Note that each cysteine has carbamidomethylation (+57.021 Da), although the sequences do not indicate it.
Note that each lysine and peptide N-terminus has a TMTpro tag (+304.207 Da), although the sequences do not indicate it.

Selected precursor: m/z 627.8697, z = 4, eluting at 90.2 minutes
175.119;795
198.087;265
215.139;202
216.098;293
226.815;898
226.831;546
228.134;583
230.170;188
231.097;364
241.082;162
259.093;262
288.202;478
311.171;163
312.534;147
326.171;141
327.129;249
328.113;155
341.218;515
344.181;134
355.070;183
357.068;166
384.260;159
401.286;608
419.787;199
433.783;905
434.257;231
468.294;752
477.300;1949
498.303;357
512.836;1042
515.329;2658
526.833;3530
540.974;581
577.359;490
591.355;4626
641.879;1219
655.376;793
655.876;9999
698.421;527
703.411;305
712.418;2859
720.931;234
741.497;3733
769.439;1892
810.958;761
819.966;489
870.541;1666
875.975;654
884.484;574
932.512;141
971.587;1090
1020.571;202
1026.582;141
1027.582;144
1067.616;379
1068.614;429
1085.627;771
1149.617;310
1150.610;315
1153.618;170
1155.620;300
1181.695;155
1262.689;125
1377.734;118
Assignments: 175.12 [y1 +R], 288.20 [y2 +L], 401.29 [y3 +L], 515.33 [y4 +N], 741.50 [y6 +LL], 870.54 [y7 +E], 971.59 [y8 +T], 1085.63 [y9 +N], 434.26 [b1 +E], 433.78 [b2^2+ +K], 477.30 [b3^2+ +S], 526.83 [b4^2+ +V], 1181.70 [b5 +E], 591.36 [b5^2+], 655.88 [b6^2+ +E], 712.42 [b7^2+ +L], 769.44 [b8^2+ +N], 819.97 [b9^2+ +T], 884.48 [b10^2+ +E], 384.26 [y3-NH3], 498.30 [y4-NH3], 1067.62 [y9-H2O], 1068.61 [y9-NH3], 655.38 [y11-H2O^2+], 468.29 [b3-H2O^2+], 703.41 [b7-H2O^2+], 810.96 [b9-H2O^2+], 875.98 [b10-NH3^2+], 932.51 [b11-NH3^2+], 198.09 [int. NT-H2O], 216.10 [int. NT], 228.13 [int. LN], 231.10 [int. TE], 241.08 [int. EE-H2O], 259.09 [int. EE], 326.17 [int. TEL-H2O], 341.22 [int. LLN], 344.18 [int. TEL]
Leading candidate: EKSVEELNTELLNLLR
P(correct): 99%
Mods: only the fixed ones | Matched intensity: 84% | Bond coverage: 14 of 15 | Neutral mass: 2507.450 Da

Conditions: The digesting enzyme was trypsin. Acquired on Orbitrap Fusion Lumos.